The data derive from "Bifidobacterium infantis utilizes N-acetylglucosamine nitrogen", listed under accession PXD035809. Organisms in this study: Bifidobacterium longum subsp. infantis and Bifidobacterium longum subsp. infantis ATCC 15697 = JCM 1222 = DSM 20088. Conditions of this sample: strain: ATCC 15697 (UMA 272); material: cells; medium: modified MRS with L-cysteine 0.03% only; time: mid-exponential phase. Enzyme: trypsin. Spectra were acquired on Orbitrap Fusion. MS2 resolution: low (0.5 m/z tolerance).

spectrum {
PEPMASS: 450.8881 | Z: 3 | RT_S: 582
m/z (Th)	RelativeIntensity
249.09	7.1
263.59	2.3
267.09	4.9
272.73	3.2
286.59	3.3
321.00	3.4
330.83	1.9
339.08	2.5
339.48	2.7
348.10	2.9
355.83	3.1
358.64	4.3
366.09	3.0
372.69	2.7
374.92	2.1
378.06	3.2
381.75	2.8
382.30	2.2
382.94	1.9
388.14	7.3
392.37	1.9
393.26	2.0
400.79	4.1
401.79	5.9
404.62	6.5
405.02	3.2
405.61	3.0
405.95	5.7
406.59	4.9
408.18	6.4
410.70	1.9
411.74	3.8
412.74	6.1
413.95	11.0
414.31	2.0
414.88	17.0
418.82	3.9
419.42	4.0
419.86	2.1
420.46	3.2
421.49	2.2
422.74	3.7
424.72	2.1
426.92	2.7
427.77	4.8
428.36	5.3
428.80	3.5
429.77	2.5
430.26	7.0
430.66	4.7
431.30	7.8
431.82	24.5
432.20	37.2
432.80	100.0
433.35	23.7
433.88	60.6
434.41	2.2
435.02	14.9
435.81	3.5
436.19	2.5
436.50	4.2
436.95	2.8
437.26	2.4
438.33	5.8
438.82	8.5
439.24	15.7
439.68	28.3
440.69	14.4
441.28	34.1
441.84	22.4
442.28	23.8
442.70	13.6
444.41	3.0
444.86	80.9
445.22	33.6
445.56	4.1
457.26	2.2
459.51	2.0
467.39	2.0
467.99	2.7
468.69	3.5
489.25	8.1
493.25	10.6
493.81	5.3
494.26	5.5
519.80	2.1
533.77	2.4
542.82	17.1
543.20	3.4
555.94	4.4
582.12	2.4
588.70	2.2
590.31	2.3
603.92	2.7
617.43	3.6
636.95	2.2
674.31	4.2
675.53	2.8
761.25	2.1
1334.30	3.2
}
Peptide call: EHVSHSGQSVQR
Assignment confidence: 99%
Modified residues: none | Elemental formula: C54H87N21O20 | Mass error: -0.9 ppm | Explained intensity: 19% | Cleavages seen: 6 of 11 | Source protein: Glutamate synthase (Ferredoxin) (Blon_1482, B7GRY3) | Position in protein: 436-447 | Order not shown by the fragments: E1-H2, S4-H5, S9-R12
Labelled peaks:
- prec-H2O³⁺, 444.86
- b8²⁺, 431.82
- y10²⁺, 542.82
- y9²⁺, 493.25
- y4, 489.25
- b2-H2O, 249.09
- b2, 267.09
- y6, 674.31
- y5, 617.43
- b3, 366.09
- b5, 590.31
- y7, 761.25